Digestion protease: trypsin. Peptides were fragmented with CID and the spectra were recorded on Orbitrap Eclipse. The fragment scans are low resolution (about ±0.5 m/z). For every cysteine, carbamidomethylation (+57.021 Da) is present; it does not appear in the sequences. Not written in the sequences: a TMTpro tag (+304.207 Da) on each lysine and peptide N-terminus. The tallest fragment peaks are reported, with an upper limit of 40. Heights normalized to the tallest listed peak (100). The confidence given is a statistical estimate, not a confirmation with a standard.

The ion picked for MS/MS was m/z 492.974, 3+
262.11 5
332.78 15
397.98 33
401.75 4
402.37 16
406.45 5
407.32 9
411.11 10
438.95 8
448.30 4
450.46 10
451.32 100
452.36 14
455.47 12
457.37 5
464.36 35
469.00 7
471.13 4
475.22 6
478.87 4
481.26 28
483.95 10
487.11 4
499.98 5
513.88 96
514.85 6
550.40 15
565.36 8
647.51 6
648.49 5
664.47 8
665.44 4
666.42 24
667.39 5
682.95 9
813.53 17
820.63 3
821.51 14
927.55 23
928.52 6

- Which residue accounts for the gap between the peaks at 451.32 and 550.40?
  For a gap of 99.08, the match is valine (V), with residue mass 99.07.

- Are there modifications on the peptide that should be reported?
  Negative.

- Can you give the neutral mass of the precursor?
  Computed: 1475.900 Da. Method: (m/z − 1.00728) × 3.

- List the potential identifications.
  LFTFNVK, very strong

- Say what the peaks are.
  y1 451.32
y2 550.40
y3 664.47
y3++ 332.78
y4++ 406.45
b2 565.36
b3 666.42
b4 813.53
b4++ 407.32
b5 927.55
b5++ 464.36
b6++ 513.88
y3-NH3 647.51
b5-H2O++ 455.47
parent-H2O+++ 487.11
y1 iso1 452.36
y3 iso1 665.44
b3 iso1 667.39
b5 iso1 928.52

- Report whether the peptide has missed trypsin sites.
  Zero missed sites.

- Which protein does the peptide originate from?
  Band 4.1-like protein 2 (EPB41L2, O43491), residues 289 to 295.